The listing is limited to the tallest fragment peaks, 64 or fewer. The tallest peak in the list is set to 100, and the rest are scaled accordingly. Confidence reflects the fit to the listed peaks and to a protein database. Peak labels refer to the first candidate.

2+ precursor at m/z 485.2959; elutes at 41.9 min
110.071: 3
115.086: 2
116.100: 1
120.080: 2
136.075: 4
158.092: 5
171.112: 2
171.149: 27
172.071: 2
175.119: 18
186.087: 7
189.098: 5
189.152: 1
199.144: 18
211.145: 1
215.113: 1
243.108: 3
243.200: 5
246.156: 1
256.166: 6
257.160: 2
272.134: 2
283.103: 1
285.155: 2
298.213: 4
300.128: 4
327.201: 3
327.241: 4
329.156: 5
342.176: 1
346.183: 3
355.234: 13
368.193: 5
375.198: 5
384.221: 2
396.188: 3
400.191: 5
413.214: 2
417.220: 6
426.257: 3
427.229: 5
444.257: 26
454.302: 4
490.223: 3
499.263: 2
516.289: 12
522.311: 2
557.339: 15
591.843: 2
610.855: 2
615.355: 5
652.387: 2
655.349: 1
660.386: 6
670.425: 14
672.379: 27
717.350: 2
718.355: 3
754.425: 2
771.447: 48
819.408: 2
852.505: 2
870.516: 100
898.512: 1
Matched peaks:
y1	175.12
y4	346.18
y5	417.22
y6	516.29
y7	615.36
y8	672.38
y9	771.45
y10	870.52
b2	199.14
b3	298.21
b4	355.23
b5	454.30
y1-NH3	158.09
y2-NH3	215.11
y3-NH3	272.13
y4-NH3	329.16
y5-NH3	400.19
y6-NH3	499.26
y8-NH3	655.35
y9-NH3	754.43
a2	171.15
a4	327.24
internal-VA	171.11
internal-GGG	172.07
internal-AGG	186.09
internal-AGGG	243.11
internal-VVG	256.17
internal-VAGG	285.16
internal-GVVA	327.20
Call: (+28.03)-AVVGVVAGGGR
How sure: 90%
Molecular formula: C42H76N14O12
Intensity explained: 71%
Bond coverage: 8 of 10
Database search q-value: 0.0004
Source protein: Large ribosomal subunit protein uL2 (Rpl8, P62918)
Protein positions: 164-174
Measured neutral mass: 968.577 Da
Order not shown by the fragments: none

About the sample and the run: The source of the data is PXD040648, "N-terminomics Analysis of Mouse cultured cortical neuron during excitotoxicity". Species: Mus musculus. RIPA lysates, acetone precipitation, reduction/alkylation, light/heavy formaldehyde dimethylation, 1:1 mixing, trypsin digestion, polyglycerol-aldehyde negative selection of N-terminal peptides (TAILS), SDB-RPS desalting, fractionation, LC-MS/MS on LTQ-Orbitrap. The sample: strain: C57BL/6; material: primary cortical neurons (embryonic, 7 days in vitro); medium: neurobasal medium with B27; extract: N-terminal peptide enrichment (TAILS); fraction: fraction 2. Peptides were generated by digestion with trypsin. MS/MS on LTQ Orbitrap, fragmentation by HCD.